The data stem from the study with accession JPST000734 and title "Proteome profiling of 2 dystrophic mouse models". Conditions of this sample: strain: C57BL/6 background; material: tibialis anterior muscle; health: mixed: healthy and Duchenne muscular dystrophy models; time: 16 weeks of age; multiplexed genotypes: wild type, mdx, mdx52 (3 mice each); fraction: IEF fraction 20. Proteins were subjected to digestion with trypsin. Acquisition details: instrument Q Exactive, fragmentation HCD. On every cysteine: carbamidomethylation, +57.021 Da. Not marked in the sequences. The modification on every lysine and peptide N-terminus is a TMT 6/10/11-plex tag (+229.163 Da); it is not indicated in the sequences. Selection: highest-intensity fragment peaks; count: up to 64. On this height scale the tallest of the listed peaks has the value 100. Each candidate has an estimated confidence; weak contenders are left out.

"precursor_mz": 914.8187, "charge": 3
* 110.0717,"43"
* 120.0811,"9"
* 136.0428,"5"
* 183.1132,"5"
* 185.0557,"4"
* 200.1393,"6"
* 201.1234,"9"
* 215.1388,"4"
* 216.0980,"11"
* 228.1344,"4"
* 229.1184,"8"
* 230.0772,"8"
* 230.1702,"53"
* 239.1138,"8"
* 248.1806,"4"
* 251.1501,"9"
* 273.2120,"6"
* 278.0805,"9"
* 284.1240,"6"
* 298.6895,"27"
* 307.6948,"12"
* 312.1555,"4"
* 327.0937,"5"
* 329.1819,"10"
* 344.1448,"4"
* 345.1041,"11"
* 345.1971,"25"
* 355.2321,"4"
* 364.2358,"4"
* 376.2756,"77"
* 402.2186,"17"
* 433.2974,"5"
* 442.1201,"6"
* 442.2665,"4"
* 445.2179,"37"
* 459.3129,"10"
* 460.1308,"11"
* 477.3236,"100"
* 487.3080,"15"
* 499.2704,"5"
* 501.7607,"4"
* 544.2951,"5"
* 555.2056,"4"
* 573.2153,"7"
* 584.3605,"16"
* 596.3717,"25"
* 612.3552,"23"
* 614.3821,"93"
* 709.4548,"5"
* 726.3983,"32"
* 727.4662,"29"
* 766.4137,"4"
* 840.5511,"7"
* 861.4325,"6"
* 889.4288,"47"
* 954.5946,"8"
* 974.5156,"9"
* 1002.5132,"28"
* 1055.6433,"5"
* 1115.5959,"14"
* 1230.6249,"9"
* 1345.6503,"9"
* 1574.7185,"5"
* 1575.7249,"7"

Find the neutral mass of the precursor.
2741.434 Da, obtained as 3 × (m/z − 1.00728).

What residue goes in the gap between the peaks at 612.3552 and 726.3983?
For a gap of 114.0431, the match is asparagine (N), with residue mass 114.0429.

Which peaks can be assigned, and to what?
376.2756: y1; 477.3236: y2; 614.3821: y3; 307.6948: y3 2+; 727.4662: y4; 364.2358: y4 2+; 840.5511: y5; 954.5946: y6; 1055.6433: y7; 345.1971: b1; 402.2186: b2; 499.2704: b3; 612.3552: b4; 726.3983: b5; 889.4288: b6; 1002.5132: b7; 1115.5959: b8; 1230.6249: b9; 1345.6503: b10; 1574.7185: b13; 459.3129: y2-H2O; 596.3717: y3-H2O; 298.6895: y3-H2O 2+; 709.4548: y4-H2O; 355.2321: y4-H2O 2+; 584.3605: a4; 861.4325: a6; 974.5156: a7; 200.1393: internal LN-CO; 201.1234: internal LD-CO; 215.1388: internal LT; 216.0980: internal TN; 228.1344: internal LN; 229.1184: internal LD; 230.0772: internal DGG; 239.1138: internal HT; 251.1501: internal IH; 278.0805: internal NM(+31.99); 329.1819: internal LTN; 344.1448: internal LDD; 345.1041: internal DDGG; 442.2665: internal LTNL; 110.0717: immonium H; 230.1702: whole tag; 1575.7249: b13 isotope

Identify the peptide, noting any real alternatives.
DGPLNM(+31.99)ILDDGGDLTNLIHTK
Chance of being right: 90%
Close rivals: none in contention